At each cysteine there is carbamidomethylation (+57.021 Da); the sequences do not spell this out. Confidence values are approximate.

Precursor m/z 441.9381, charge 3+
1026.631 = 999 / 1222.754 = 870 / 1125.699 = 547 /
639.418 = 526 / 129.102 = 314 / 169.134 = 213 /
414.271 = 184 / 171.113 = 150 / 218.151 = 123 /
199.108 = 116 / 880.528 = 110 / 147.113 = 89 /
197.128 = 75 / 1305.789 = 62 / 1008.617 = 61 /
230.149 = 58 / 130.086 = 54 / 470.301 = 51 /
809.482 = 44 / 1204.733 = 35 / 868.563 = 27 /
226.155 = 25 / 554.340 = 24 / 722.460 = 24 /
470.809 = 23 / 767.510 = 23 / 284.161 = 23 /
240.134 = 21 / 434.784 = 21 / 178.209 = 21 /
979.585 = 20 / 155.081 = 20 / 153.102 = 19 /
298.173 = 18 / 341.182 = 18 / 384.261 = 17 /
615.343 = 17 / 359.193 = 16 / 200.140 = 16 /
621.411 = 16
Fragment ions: 129.102 is y1-H2O, 130.086 is y1-NH3, 147.113 is y1, 169.134 is int(PV-CO), 171.113 is a2, 197.128 is int(PV), 199.108 is b2, 200.140 is y2-H2O, 218.151 is y2, 226.155 is int(KP), 230.149 is int(TK), 284.161 is int(PVS), 298.173 is b3, 359.193 is int(VSAT), 384.261 is y7^2, 414.271 is y4, 434.784 is y8^2, 470.301 is y9^2, 639.418 is y6, 767.510 is y7, 868.563 is y8, 1008.617 is y10-H2O, 1026.631 is y10, 1125.699 is y11, 1204.733 is y12-H2O, 1222.754 is y12
Suggested sequence: TPVSATKPKPVAK [0.99]
Formula: C60H106N16O17 | Precursor error: +0.2 ppm | Intensity explained: 91% | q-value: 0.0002 | Protein match: Nucleolar protein dao-5 isoform X1 (LOC113495465, A0A7E5VNZ1) | Protein positions: 430-442 | Residues the ladder does not order: P8-K9, P10-V11

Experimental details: Species in the dataset: Spodoptera frugiperda and Trichoplusia ni. Experimental condition: strain: High Five; material: cells; extract: tryptic peptides, high pH reversed-phase prefractionated; method: MaxQuant Andromeda peak list, HCD FTMS. The proteins had been digested by trypsin. The peak lists were processed by MaxQuant, which moves fragments of known charge to their 1+ m/z.